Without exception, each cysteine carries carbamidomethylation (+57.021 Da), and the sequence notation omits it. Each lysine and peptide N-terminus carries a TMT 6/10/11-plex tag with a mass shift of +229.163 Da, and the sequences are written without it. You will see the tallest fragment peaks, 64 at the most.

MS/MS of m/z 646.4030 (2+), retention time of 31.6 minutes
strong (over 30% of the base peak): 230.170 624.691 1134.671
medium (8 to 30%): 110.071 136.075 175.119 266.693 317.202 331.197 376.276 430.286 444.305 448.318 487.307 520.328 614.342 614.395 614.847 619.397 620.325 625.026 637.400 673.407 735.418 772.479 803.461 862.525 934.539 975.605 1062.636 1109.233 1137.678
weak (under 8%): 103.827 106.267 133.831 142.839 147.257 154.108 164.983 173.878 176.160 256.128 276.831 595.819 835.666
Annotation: 376.28 [y1 +K], 520.33 [y3 +SG], 862.53 [y7], 975.61 [y8 +L], 317.20 [b1 +S], 430.29 [b2 +L], 772.48 [b6], 637.40 [precursor-H2O^2+], 230.17 [tag ion]
Proposed peptide: SLASAISGK (prob. 95%)
PTMs: only the fixed ones
Formula: C51[13C]8H104N12[15N]2O17
Precursor mass error: +0.1 ppm
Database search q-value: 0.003
Source protein: Tubulin tyrosine ligase like 4 (TTLL4, A0ABI7XZ00)
Position in protein: 196-204
Precursor neutral mass: 1290.791 Da
Stretches of unproven order: A3-I6, S7-G8

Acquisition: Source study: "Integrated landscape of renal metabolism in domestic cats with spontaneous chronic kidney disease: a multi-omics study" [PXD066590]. Species: Felis catus. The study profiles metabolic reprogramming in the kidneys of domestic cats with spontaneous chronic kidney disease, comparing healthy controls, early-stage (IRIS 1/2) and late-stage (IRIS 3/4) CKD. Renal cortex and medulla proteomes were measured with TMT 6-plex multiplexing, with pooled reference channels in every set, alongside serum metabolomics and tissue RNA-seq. Experimental condition: material: kidney medulla. Proteolysis was carried out with trypsin. Instrument: Orbitrap Fusion Lumos.